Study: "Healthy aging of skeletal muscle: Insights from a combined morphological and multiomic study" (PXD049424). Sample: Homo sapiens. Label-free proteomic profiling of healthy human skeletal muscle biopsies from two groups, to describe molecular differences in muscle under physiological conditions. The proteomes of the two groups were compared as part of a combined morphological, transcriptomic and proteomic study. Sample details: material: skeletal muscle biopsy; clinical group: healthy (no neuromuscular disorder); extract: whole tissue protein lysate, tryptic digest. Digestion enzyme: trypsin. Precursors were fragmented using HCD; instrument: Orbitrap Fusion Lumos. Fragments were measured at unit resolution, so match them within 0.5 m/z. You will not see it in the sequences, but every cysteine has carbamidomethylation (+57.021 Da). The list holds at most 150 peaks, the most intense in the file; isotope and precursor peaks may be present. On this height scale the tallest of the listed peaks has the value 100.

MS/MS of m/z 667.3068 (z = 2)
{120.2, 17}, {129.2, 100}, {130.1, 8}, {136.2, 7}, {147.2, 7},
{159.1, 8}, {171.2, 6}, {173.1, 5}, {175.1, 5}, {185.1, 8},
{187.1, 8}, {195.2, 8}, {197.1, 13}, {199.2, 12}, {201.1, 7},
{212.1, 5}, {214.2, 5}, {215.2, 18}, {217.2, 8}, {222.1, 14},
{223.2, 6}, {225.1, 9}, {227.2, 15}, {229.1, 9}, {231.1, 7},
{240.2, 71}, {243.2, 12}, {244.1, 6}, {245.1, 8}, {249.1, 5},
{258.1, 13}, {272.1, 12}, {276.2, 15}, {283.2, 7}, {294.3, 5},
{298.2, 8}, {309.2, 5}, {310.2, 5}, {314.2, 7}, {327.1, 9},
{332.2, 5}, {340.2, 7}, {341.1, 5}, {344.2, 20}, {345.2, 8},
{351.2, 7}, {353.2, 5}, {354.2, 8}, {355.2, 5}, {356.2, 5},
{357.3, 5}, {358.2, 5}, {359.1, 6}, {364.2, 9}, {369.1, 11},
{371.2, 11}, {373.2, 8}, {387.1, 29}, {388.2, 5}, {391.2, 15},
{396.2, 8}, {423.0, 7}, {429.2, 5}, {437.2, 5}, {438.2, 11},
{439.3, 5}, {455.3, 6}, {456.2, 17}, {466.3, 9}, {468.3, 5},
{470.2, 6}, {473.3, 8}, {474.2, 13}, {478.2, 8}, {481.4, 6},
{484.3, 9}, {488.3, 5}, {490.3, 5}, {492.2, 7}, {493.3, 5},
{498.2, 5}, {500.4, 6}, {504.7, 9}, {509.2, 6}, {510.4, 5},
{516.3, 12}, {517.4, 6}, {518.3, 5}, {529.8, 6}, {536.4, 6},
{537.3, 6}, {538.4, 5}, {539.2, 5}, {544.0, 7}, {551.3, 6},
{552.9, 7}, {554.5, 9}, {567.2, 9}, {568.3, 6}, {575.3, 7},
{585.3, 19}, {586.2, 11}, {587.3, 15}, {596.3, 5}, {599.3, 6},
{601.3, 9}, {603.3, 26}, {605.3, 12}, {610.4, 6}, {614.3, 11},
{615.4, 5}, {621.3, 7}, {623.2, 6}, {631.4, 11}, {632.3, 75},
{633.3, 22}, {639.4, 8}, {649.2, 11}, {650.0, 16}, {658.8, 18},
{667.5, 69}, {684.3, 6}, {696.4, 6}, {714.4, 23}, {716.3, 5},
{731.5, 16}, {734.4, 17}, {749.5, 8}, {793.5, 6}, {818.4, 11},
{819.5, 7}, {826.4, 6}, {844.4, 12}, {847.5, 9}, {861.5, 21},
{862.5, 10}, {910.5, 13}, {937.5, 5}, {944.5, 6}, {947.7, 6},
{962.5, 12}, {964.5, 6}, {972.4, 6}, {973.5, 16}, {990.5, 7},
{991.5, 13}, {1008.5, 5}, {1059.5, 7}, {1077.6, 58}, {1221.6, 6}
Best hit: [Formyl]-WGDESVPGSPFK
Chance of being right: 90%
Modified residues: formylation on the N-terminus; Theoretical neutral mass: 1332.5986 Da; Backbone bonds with an ion: 10 of 11; Observed mass: 1332.599 Da
Interpreted peaks: imm. F (120.2); y1-18 (129.2); y1 (147.2); imm. W (159.1); a1 (187.1); b1 (215.2); b2 (272.1); y2-18 (276.2); y2 (294.3); a3 (359.1); b3-18 (369.1); y3-18 (373.2); b3 (387.1); b3+i (388.2); y3 (391.2); y9^2 (474.2); y4 (478.2); a4 (488.3); b4-18 (498.2); b4 (516.3); a5 (575.3); b5-18 (585.3); b5 (603.3); y6-18 (614.3); y6 (632.3); y6+i (633.3); b6-18 (684.3); y7-17 (714.4); y7 (731.5); y8 (818.4)